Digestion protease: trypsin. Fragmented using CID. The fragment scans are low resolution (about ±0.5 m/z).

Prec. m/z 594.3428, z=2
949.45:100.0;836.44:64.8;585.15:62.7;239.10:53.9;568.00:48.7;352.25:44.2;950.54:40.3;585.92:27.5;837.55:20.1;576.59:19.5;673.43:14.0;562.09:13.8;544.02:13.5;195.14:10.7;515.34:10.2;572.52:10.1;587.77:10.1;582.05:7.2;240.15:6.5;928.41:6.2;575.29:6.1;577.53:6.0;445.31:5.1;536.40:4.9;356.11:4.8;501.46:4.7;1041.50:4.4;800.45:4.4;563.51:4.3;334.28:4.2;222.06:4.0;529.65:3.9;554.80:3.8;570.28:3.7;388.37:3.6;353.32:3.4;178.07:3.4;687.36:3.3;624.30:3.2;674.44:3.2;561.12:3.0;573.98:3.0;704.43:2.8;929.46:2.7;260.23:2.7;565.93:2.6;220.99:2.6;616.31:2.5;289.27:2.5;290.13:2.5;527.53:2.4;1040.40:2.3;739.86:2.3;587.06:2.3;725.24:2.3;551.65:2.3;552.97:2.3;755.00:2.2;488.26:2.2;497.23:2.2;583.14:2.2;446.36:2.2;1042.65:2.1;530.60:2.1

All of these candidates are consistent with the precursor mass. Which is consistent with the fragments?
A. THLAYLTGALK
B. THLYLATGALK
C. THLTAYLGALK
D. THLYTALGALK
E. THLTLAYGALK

Answer: D, THLYTALGALK. Matched b and y ions by option: 11 for A, 12 for B, 12 for C, 16 for D and 12 for E.

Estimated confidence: very strong, 99%
Annotated peaks:
220.99 → b2-H2O
239.10 → b2
260.23 → y2
334.28 → b3-H2O
352.25 → b3
353.32 → b3 isotope
388.37 → y4
497.23 → b4-H2O
501.46 → y5
515.34 → b4
544.02 → y10++
572.52 → y6
585.15 → prec-H2O++
616.31 → b5
673.43 → y7
674.44 → y7 isotope
687.36 → b6
800.45 → b7
836.44 → y8
837.55 → y8 isotope
928.41 → b9
929.46 → b9 isotope
949.45 → y9
950.54 → y9 isotope
1041.50 → b10
1042.65 → b10 isotope